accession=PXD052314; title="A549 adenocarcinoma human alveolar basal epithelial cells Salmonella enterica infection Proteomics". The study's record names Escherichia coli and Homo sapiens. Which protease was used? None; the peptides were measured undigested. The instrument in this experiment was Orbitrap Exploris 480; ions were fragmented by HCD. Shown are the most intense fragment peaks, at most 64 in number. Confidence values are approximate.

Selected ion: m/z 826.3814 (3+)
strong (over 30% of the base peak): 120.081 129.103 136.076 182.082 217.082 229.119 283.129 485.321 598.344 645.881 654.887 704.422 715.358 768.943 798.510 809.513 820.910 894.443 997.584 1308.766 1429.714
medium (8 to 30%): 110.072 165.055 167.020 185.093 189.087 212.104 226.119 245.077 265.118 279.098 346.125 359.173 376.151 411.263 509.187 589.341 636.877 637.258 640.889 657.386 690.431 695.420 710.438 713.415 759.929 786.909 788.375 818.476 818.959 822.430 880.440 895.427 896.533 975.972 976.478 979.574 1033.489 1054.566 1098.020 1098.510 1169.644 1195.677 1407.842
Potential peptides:
#1 SESPIKGRAQPYDPNFYDETY: probable
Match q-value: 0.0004
Species: Homo sapiens
Neutral mass: 2476.122 Da
Stretches of unproven order: S1-E2, S3-Q10, P11-D13, P14-N15
Assigned peaks:
136.076	imm. Y
820.910	b15^2+
120.081	imm. F
182.082	y1
715.358	b13^2+
283.129	y2
894.443	b16^2+
1429.714	b13
217.082	b2
1033.489	b18^2+
1054.566	b10
976.478	b17^2+ isotope
346.125	internal DET
376.151	internal PYD
975.972	b17^2+
359.173	internal PNF
189.087	a2
509.187	y4-18
265.118	y2-18